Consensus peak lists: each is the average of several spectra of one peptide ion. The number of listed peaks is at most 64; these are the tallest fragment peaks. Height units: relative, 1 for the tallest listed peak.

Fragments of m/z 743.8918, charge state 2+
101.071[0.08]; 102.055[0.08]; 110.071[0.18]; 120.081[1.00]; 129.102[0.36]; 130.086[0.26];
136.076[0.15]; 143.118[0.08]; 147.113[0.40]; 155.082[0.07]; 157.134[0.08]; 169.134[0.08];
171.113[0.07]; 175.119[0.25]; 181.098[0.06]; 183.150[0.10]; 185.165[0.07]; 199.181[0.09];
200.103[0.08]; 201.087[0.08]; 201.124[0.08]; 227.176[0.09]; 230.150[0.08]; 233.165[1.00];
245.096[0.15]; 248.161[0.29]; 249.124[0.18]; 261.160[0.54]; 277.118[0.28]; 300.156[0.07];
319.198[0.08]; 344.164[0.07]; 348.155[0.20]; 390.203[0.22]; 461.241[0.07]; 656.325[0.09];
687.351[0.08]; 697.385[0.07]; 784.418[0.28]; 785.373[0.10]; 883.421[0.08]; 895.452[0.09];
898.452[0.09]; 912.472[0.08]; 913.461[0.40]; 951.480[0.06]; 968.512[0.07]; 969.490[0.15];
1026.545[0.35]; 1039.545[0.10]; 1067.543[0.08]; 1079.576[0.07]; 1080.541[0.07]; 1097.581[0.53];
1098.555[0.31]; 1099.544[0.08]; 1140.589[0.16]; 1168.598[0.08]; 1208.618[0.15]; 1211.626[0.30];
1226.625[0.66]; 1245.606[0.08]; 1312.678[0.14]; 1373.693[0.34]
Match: IFEALESALATATK + a sodium ion in place of a proton (+21.982 Da) (site open) - 99%
Source protein: Transcription termination/antitermination protein NusA (nusA, P0AFF6); Protein positions: 23-36; Taxon: Escherichia coli
Interpreted peaks: imm E (102.06); imm F (120.08); y1-H2O (129.10); y1-NH3 (130.09); y1 (147.11); internal-EA (201.09); y2-H2O (230.15); a2 (233.17); y2 (248.16); internal-FE-CO (249.12); b2 (261.16); internal-FE (277.12); y3 (319.20); internal-FEA (348.16); b3 (390.20); b4 (461.24); y13++ (687.35); b8 (883.42); y9-H2O (895.45); y9 (913.46); y10 (1026.55); a10 (1039.55); b10 (1067.54); y11-H2O (1079.58); y11 (1097.58); a11 (1140.59); b11 (1168.60); y12-H2O (1208.62); y12 (1226.63); y13 (1373.69)

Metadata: Sample origin: Escherichia coli. Spectra were acquired by HCD fragmentation.